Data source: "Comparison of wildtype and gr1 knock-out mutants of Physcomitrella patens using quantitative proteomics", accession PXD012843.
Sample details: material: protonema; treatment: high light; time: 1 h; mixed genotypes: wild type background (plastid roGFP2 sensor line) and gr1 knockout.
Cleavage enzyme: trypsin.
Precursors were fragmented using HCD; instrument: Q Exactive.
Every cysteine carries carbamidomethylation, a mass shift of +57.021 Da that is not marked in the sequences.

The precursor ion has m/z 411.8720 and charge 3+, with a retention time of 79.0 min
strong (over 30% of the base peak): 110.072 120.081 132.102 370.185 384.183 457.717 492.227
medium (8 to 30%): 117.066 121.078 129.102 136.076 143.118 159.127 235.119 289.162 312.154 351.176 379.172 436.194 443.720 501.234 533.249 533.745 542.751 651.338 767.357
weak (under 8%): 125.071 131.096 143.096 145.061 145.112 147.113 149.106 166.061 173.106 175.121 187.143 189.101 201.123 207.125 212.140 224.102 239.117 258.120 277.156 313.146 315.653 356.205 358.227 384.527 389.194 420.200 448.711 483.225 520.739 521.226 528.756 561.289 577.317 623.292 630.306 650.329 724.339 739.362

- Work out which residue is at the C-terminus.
  L/I, leucine or isoleucine.

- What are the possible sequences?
  SGPHGPPHFSTL
Assignment confidence: confident, 99%
Next best: none found

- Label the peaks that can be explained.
  - b8^2, 384.183
- imm. F, 120.081
- y1, 132.102
- b10-H2O^2, 492.227
- imm. H, 110.072
- b9^2, 457.717
- b8, 767.357
- b10^2, 501.234
- b11-H2O^2, 542.751
- a4, 351.176
- internal PH, 235.119
- b5, 436.194
- b4, 379.172
- b6, 533.249
- a2, 117.066
- a8, 739.362
- internal PHGP, 389.194
- internal PH-CO, 207.125
- b7^2, 315.653
- b9-H2O^2, 448.711
- b2, 145.061
- b3-H2O, 224.102
- b6-H2O^2, 258.120

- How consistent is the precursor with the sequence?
  Theoretical m/z 411.8719; mass error +0.3 ppm.

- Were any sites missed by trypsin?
  Zero missed sites.

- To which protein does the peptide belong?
  Serine aminopeptidase S33 domain-containing protein (LOC112296038, A9U2A2), residues 388 to 399.